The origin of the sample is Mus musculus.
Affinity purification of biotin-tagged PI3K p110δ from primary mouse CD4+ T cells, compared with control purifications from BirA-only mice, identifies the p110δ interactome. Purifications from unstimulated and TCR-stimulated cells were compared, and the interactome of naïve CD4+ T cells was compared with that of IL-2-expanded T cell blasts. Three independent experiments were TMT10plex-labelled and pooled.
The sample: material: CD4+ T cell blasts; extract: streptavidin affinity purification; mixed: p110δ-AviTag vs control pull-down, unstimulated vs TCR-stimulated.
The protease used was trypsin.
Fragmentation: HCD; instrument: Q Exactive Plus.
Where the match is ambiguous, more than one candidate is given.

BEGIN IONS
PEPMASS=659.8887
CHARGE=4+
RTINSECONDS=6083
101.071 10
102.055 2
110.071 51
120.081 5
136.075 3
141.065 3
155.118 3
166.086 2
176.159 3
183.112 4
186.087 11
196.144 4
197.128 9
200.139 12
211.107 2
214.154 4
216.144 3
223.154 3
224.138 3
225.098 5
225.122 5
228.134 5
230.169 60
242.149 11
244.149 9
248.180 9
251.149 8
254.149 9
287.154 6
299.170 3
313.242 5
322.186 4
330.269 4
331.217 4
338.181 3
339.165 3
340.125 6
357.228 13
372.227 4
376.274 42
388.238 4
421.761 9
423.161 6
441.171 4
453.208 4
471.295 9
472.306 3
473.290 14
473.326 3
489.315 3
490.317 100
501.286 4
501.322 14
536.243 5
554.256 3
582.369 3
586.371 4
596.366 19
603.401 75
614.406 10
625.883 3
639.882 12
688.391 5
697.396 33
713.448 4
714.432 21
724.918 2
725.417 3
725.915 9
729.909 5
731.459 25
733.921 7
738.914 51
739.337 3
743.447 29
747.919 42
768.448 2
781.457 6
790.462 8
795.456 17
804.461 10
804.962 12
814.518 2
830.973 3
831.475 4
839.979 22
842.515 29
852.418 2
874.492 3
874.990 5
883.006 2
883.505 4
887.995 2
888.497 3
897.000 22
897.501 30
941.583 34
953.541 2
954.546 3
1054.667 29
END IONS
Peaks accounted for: 101.071 Q immonium; 102.055 E immonium; 110.071 H immonium; 186.087 int. AN; 200.139 int. NI-CO; 214.154 int. IQ-CO; 223.154 int. LH-CO; 225.098 int. HS; 228.134 int. NI; 230.169 tag ion; 242.149 int. IQ; 251.149 int. LH; 299.170 int. IAN; 331.217 b1+; 338.181 int. LHS; 340.125 int. HSD; 376.274 y1+; 388.238 b2+; 441.171 int. HSDT; 453.208 int. LHSD; 472.306 y2-H2O+; 473.290 y2-NH3+; 473.326 a3+; 490.317 y2+; 501.322 b3+; 586.371 y3-NH3+; 596.366 b9++; 603.401 y3+; 614.406 b4+; 639.882 b10++; 688.391 b11-H2O++; 697.396 b11++; 713.448 y4-H2O+; 714.432 y4-NH3+; 731.459 y4+; 738.914 b12-H2O++; 743.447 b5+; 747.919 b12++; 795.456 b13-H2O++; 804.461 b13++; 804.962 b13++ iso1; 814.518 a6+; 830.973 b14-H2O++; 831.475 b14-H2O++ iso1; 839.979 b14++; 842.515 b6+; 887.995 b15-H2O++; 888.497 b15-H2O++ iso1; 897.000 b15++; 897.501 b15++ iso1; 941.583 b7+; 953.541 b16++; 1054.667 b8+
Sequence: (tmt)-TGLIEVVLHSDTIANIQLNK(tmt) - high
Modified residues: a TMT 6/10/11-plex tag on the N-terminus and a TMT 6/10/11-plex tag on K20
Chemical formula: C112[13C]8H204N28[15N]2O35
Monoisotopic mass: 2635.5314 Da
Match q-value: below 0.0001
Measured neutral mass: 2635.526 Da
Residues whose order the peaks leave open: none